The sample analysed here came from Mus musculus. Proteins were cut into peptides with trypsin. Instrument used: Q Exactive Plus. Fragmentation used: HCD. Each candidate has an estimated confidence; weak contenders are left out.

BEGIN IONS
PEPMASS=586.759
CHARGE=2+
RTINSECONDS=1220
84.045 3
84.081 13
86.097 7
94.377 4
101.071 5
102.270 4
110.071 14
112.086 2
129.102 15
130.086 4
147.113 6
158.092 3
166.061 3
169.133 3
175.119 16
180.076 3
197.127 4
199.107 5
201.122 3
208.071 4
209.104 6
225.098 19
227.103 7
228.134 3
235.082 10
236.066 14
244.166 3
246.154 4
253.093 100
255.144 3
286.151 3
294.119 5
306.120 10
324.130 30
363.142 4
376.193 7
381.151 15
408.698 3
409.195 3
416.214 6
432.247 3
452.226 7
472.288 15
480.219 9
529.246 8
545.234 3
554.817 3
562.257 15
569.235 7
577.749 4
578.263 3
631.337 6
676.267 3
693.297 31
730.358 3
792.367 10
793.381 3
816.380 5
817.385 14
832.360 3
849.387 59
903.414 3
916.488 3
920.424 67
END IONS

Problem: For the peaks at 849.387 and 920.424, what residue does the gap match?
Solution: The difference is 71.037, which corresponds to alanine (A), residue mass 71.037.

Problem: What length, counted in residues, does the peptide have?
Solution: Its length is 11 residues.

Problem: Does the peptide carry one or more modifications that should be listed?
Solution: No, there is none to report.

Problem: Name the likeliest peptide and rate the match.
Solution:
1. DHAGVMGESNR - 0.99

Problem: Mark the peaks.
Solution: y1 = 175.119; y3 = 376.193; y5 = 562.257; y6 = 693.297; y7 = 792.367; y8 = 849.387; y9 = 920.424; y10²⁺ = 529.246; b2 = 253.093; b3 = 324.130; b4 = 381.151; b5 = 480.219; y1-NH3 = 158.092; y5-NH3 = 545.234; y6-NH3 = 676.267; y8-NH3 = 832.360; b2-H2O = 235.082; b3-H2O = 306.120; b4-H2O = 363.142; a2 = 225.098; a5 = 452.226; parent-H2O²⁺ = 577.749; internal HA = 209.104; internal AGV = 228.134; Imm-E-H2O = 84.045; Imm-H = 110.071; Imm-R-NH3 = 112.086

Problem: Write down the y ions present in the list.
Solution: y1, y3, y5, y6, y7, y8, y9 and y10.

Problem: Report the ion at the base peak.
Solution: m/z 253.093 is due to b2, that is, the first 2 residues (DH), charge 1+.